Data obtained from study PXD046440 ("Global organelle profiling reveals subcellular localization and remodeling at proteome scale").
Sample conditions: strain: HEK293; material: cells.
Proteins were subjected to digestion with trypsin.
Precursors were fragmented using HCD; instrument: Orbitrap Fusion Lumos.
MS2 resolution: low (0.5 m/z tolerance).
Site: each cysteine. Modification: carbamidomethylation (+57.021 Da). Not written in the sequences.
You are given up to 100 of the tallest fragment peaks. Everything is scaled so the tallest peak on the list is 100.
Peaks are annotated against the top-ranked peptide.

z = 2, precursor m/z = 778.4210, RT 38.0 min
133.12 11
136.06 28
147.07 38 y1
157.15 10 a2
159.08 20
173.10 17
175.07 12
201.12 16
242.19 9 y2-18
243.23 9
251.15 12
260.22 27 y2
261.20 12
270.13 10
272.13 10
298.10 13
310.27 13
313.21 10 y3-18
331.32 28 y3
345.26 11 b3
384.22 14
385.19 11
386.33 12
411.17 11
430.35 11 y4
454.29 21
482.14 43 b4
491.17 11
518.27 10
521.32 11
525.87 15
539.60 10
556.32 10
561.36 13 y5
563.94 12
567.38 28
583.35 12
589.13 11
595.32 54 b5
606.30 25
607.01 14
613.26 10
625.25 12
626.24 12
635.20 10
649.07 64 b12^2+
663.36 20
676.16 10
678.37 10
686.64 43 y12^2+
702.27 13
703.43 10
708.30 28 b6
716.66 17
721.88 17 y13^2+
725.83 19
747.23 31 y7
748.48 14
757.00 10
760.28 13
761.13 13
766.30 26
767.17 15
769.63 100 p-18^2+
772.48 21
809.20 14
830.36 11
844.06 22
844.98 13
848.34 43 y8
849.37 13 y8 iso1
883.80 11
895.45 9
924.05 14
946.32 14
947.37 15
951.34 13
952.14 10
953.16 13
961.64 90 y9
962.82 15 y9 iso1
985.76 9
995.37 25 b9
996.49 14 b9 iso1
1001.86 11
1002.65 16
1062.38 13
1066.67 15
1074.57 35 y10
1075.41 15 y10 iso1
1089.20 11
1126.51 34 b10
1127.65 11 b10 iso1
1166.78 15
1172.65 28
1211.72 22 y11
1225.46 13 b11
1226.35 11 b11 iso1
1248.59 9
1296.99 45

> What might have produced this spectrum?
LACHILTGEMVAIK
ID confidence: 99%
Alternatives: none found